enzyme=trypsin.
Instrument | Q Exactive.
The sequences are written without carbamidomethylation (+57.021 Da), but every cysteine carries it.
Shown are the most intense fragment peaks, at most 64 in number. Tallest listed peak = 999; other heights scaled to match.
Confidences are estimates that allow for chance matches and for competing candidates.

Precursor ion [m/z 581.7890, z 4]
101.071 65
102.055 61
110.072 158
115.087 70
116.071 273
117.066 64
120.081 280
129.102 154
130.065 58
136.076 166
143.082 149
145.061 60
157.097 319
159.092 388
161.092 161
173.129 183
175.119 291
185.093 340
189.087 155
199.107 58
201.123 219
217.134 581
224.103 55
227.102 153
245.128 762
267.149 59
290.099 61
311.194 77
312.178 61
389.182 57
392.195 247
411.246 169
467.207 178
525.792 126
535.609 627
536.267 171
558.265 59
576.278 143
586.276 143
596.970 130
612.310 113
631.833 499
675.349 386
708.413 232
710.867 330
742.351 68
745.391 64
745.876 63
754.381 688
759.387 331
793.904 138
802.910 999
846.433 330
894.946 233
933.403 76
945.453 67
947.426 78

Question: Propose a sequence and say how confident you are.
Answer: GSPFFPSPSASPDRADSPLVHR, confident, 99%

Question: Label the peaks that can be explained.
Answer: y1+ 175.119; y2+ 312.178; y3+ 411.246; y5++ 311.194; y6+ 708.413; y9++ 525.792; y11++ 631.833; y12++ 675.349; y13++ 710.867; y14++ 754.381; y15++ 802.910; y15+++ 535.609; y16++ 846.433; y17++ 894.946; y17+++ 596.970; b2+ 145.061; b4+ 389.182; y14-NH3++ 745.876; y15-H2O++ 793.904; b3-H2O+ 224.103; b15-H2O++ 742.351; a2+ 117.066; int(SP-CO) 157.097; int(SP) 185.093; int(PF-CO) 217.134; int(PF) 245.128; int(PFF) 392.195; int(PFFPS) 576.278; Imm-H 110.072; Imm-F 120.081

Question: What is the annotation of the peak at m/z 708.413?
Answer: That's y6+ at m/z 708.413, in other words the last 6 residues (SPLVHR), charge 1+.

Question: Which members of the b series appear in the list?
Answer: b2 and b4.